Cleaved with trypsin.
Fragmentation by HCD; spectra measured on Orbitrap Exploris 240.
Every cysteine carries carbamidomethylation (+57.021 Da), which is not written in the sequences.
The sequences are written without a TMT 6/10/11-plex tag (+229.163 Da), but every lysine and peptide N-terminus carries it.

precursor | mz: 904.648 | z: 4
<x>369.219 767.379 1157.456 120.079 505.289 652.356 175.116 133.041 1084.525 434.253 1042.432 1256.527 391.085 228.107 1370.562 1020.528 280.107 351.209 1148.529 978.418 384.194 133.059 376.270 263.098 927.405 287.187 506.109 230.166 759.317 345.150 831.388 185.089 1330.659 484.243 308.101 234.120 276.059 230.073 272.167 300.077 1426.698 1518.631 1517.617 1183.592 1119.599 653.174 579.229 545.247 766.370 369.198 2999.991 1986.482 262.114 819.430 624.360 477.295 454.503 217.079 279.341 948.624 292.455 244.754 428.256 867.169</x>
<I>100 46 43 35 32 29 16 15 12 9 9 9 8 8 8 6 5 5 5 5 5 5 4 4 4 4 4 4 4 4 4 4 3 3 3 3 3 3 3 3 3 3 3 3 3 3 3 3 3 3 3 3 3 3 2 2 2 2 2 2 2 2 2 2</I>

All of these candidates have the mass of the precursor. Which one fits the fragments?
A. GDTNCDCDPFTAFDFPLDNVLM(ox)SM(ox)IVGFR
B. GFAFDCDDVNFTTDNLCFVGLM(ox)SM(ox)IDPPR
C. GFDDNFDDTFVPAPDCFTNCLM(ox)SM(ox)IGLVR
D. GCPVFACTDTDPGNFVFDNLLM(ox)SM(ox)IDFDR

B, sequence GFAFDCDDVNFTTDNLCFVGLM(ox)SM(ox)IDPPR. Matching b and y ions: 2 for A, 16 for B, 5 for C and 2 for D.

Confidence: 99%
Assigned peaks: 175.116 = y(1) | 272.167 = y(2) | 369.219 = y(3) | 484.243 = y(4) | 831.388 = y(7) | 978.418 = y(8) | 1148.529 = y(10) | 287.187 = b(1) | 434.253 = b(2) | 505.289 = b(3) | 652.356 = b(4) | 767.379 = b(5) | 927.405 = b(6) | 1042.432 = b(7) | 1157.456 = b(8) | 1256.527 = b(9) | 1370.562 = b(10) | 351.209 = y(3)-H2O | 1084.525 = y(10)-CH4SO | 1183.592 = y(11)-CH4SO | 1330.659 = y(12)-CH4SO | 477.295 = a(3) | 624.360 = a(4) | 217.079 = int. TD | 230.073 = int. DN | 234.120 = int. NF-CO | 262.114 = int. NF | 263.098 = int. FD | 276.059 = int. DC | 280.107 = int. CF-CO | 308.101 = int. CF | 391.085 = int. DCD | 506.109 = int. DCDD | 120.079 = imm. F | 133.041 = imm. C(cam) | 230.166 = cleaved tag